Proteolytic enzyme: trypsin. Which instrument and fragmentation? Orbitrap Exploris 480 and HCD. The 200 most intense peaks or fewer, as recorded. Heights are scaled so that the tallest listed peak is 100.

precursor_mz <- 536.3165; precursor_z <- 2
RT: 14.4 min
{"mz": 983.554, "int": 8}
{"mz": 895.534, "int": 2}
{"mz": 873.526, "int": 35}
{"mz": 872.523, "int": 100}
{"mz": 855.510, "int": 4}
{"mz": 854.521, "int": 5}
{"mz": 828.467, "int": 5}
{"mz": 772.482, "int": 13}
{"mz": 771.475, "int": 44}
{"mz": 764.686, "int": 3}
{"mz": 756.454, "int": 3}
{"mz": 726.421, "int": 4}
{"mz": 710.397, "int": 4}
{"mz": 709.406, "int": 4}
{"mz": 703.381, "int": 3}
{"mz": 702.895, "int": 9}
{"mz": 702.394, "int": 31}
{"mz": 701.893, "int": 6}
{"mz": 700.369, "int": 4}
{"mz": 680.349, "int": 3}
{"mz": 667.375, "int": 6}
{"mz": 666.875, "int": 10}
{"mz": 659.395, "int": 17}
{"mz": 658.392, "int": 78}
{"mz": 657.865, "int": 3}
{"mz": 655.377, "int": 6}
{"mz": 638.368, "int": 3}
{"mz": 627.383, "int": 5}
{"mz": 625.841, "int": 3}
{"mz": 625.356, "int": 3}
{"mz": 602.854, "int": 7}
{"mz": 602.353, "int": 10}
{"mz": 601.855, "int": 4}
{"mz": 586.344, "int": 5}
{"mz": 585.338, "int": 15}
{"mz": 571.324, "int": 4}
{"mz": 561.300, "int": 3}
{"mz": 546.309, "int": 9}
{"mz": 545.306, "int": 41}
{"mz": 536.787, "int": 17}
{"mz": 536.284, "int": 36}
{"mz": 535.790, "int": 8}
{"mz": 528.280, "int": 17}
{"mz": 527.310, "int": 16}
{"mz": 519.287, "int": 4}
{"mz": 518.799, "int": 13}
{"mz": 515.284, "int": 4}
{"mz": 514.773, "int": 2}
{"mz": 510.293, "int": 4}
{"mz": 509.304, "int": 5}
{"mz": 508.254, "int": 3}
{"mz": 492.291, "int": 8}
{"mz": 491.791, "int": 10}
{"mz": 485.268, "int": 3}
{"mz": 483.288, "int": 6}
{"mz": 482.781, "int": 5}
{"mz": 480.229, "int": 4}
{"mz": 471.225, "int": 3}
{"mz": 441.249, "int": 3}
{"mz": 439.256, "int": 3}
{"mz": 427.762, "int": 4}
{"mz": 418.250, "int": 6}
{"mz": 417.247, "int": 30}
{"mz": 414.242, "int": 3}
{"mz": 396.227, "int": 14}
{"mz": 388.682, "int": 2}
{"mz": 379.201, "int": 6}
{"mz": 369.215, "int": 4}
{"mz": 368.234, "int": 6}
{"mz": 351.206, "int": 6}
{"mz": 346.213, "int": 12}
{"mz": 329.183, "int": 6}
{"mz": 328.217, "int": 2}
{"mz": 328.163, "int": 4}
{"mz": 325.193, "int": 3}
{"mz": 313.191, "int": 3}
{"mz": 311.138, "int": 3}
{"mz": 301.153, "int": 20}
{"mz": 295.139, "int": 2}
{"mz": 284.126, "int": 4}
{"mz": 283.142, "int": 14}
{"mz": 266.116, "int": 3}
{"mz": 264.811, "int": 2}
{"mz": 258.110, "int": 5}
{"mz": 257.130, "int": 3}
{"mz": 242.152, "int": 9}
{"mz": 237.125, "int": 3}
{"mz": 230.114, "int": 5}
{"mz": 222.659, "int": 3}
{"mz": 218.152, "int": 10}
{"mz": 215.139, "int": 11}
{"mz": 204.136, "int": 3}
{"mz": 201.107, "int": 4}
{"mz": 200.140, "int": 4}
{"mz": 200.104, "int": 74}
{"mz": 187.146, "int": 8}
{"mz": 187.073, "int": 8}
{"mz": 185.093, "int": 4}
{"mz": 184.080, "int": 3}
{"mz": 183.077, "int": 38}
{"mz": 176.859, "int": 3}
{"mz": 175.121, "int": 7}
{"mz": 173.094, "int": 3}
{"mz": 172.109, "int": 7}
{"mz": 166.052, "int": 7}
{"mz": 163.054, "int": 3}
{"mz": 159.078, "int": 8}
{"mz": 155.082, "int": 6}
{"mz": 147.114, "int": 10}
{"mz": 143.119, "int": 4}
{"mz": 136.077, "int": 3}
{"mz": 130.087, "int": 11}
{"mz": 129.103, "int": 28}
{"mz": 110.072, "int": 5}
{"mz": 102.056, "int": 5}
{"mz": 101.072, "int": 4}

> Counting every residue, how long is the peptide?
Length: 10 residues.

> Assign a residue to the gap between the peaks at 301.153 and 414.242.
The interval measures 113.089 and matches leucine or isoleucine (L/I), residue mass 113.084.

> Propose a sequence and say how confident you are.
AQTLIQAQAK
Probability correct: 0.99
Alternatives: none found

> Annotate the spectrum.
872.52 y8, 658.39 y6, 200.10 b2, 771.48 y7, 545.31 y5, 183.08 b2-NH3, 873.53 y8 M+1, 417.25 y4, 129.10 y1-H2O, 301.15 b3, 659.40 y6 M+1, 528.28 y5-NH3, 527.31 parent-H2O++, 396.23 b4-H2O, 283.14 b3-H2O, 772.48 y7 M+1, 346.21 y3, 215.14 int(TL), 130.09 y1-NH3, 491.79 y9-H2O++, 147.11 y1, 218.15 y2, 546.31 y5 M+1, 242.15 int(IQ), 492.29 y9-H2O++ M+1, 187.15 int(TL-CO), 983.55 y9-NH3, 172.11 a2, 655.38 b6, 329.18 y3-NH3, 418.25 y4 M+1, 627.38 a6, 509.30 b5-H2O, 230.11 int(QT), 854.52 y8-H2O, 101.07 Imm-Q, 201.11 b2 M+1, 427.76 y8-H2O++, 284.13 b3-NH3, 726.42 b7, 328.16 int(QAQ), 510.29 b5-NH3, 200.14 y2-H2O, 313.19 int(IQA), 414.24 b4, 184.08 b2-NH3 M+1, 441.25 int(IQAQ)

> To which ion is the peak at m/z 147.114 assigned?
At m/z 147.114: y1, corresponding to the last residue (K), charge 1+.

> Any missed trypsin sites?
Zero.